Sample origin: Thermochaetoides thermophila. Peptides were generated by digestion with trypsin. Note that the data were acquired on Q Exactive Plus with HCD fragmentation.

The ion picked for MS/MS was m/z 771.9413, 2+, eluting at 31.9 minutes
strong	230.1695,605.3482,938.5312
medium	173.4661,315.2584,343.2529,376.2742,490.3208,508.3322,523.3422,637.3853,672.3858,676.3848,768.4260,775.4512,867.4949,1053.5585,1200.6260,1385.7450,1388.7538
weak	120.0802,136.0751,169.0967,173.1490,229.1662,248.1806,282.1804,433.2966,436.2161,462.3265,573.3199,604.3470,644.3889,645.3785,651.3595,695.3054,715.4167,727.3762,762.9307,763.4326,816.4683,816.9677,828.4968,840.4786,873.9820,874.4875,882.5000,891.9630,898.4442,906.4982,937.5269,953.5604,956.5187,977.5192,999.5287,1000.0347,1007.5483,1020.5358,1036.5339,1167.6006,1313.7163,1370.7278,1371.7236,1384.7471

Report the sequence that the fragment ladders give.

With a charge of 2+, the precursor at m/z 771.9413 amounts to 1541.868 Da as a neutral molecule.

Beginning at water plus a proton (19.018), read the y ions from the C-terminus:
y1 376.2742: +357.2564 = K(+229.16)
y2 523.3422: +147.0680 = F
y3 637.3853: +114.0431 = N
y4 768.4260: +131.0407 = M
y5 867.4949: +99.0689 = V
y6 938.5312: +71.0363 = A
y7 1053.5585: +115.0273 = a mass that would fit D
y8 1200.6260: +147.0675 = F
Between the last y ion and the whole peptide (MH+): 342.25 = L/I with the terminal +229.16

For the b series, read from the N-terminus and start from a proton (1.007):
b1 343.2529: +342.2456 = L/I with the terminal +229.16
b2 490.3208: +147.0679 = F
b3 605.3482: +115.0274 = a mass that would fit D
b4 676.3848: +71.0366 = A
b5 775.4512: +99.0664 = V
b6 906.4982: +131.0470 = M
b7 1020.5358: +114.0376 = N
b8 1167.6006: +147.0648 = F
Gap from the last b ion to MH+ - H2O: 357.26 = K(+229.16)

From these steps alone: (tmt)-LF<115.0274>AVMNFK(tmt). Mass does not tell L from I, so L stands for either.

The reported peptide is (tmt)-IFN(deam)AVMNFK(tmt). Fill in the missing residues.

N(deam) accounts for the 115.0274 gap (calc. 115.027).
Calculated mass 1541.868 Da; observed 1541.868 Da.

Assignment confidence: 0.99
Ions assigned: b3 = 605.3482, y6 = 938.5312, whole tag = 230.1695, b1 = 343.2529, y8 = 1200.6260, y7 = 1053.5585, y1 = 376.2742, a1 = 315.2584, y4 = 768.4260, y3 = 637.3853, b2 = 490.3208, y2 = 523.3422, b4 = 676.3848, y5 = 867.4949, b5 = 775.4512, parent-NH3++ = 763.4326, b7 = 1020.5358, b6 = 906.4982, y7-NH3 = 1036.5339, imm(F) = 120.0802, parent-H2O++ = 762.9307, b8 = 1167.6006, a2 = 462.3265